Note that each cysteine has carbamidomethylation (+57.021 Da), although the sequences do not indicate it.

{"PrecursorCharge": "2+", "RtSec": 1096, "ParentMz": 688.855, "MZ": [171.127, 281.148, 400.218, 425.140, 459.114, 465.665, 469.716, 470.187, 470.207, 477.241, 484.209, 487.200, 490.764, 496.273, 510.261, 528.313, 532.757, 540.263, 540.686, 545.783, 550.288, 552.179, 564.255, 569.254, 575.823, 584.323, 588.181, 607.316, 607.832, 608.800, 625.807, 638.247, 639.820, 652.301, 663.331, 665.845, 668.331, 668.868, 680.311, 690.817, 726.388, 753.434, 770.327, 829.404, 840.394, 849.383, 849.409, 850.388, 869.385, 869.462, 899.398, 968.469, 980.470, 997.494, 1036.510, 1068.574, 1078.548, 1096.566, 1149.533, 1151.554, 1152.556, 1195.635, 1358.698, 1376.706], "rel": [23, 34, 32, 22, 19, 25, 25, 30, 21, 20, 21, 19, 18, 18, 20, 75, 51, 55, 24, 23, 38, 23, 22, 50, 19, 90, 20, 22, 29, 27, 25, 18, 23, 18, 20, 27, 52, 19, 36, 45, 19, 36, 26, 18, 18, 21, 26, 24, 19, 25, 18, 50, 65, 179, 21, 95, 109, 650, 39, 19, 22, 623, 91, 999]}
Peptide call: VKDGKPQDEVVY (high, 99%)
Matched intensity: 70%
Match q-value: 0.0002
Precursor neutral mass: 1375.695 Da
Residues the ladder does not order: V1-K2, D3-G4, P6-Q7, D8-E9
Assigned peaks: 281.148 (y(2)); 849.409 (y(7)); 1149.533 (y(10)); 400.218 (b(4)); 528.313 (b(5)); 753.434 (b(7)); 997.494 (b(9)); 1096.566 (b(10)); 1195.635 (b(11)); 980.470 (b(9)-NH3); 1078.548 (b(10)-H2O); 540.263 (b(10)-NH3++); 1068.574 (a(10)); 1376.706 (parent); 470.187 (int. PQDE); 569.254 (int. PQDEV)

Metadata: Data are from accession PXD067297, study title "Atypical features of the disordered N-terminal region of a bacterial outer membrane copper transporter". The sample was prepared from Caulobacter vibrioides NA1000. Sample conditions: strain: NA1000; medium: PYE. Proteins were proteolysed with trypsin. Data were collected on timsTOF Pro.